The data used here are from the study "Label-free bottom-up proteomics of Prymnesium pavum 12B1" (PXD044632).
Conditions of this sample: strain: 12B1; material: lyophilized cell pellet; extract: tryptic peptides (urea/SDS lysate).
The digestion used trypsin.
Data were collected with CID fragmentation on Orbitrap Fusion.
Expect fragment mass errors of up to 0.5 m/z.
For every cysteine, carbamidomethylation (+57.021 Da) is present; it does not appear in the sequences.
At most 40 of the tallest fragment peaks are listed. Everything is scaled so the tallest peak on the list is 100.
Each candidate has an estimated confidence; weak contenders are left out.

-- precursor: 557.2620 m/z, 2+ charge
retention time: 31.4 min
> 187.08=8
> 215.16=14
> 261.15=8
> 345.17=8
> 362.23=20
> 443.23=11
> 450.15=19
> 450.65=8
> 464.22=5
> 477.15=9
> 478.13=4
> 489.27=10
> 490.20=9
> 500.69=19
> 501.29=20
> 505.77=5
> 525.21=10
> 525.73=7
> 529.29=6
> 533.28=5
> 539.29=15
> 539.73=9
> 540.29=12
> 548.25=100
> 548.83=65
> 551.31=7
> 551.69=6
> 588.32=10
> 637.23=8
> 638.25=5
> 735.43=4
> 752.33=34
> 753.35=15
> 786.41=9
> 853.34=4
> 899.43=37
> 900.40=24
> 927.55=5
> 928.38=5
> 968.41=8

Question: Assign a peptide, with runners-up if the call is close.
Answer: LTM(ox)DFQTNK (near certain, 99%)

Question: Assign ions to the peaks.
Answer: a2 at 187.08, b2 at 215.16, y2 at 261.15, y3-17 or b3-17 at 345.17, y3 or b3 at 362.23, y7^2 at 450.15, b4 at 477.15, y8^2 at 500.69, p-18^2 at 548.25, y5 at 637.23, y6 at 752.33, y6 13C at 753.35, b7 at 853.34, y7 at 899.43, y7 13C at 900.40

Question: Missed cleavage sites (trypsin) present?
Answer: No missed cleavages.

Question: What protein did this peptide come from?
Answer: 40S ribosomal protein S17 (AB1Y20_008200, A0AB34IVW9), residues 70 to 78.

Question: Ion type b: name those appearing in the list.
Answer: b2, b4 and b7.